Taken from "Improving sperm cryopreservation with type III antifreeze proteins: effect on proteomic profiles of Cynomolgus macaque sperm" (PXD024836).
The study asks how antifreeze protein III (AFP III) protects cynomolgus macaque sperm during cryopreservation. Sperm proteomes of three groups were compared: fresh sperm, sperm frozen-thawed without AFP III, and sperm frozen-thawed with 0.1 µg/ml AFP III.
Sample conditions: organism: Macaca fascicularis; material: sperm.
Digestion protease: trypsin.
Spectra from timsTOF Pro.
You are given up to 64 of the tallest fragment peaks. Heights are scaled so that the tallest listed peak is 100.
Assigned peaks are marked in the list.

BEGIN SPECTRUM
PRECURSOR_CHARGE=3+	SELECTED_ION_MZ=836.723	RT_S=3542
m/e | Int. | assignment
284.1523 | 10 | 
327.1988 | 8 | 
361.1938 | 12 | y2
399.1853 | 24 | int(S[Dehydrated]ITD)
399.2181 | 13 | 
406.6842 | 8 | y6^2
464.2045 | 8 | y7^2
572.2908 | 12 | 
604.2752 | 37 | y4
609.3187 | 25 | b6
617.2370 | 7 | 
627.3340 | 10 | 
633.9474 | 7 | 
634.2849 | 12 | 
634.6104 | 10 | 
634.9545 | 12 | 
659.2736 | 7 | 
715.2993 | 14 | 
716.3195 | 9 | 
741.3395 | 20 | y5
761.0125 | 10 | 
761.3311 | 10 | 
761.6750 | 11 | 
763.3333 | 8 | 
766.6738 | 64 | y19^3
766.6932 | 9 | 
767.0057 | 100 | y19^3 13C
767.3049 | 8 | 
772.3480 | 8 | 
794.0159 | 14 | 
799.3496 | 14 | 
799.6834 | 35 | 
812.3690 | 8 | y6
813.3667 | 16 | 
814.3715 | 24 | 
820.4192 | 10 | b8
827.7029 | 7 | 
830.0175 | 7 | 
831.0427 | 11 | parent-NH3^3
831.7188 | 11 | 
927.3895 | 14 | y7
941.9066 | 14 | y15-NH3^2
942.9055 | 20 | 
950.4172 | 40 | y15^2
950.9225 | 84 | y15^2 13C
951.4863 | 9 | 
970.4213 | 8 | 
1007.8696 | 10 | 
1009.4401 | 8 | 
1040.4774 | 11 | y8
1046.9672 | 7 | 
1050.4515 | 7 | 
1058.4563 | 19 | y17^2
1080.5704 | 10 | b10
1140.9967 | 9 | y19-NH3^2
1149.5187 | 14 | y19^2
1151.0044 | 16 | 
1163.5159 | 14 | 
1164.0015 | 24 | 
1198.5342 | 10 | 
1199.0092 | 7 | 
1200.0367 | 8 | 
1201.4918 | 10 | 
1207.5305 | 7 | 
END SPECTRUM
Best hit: IPS[Dehydrated]ITDPNFINNC[Carbamidomethyl]LDAHNEWR, 0.80; else something unlisted, 0.20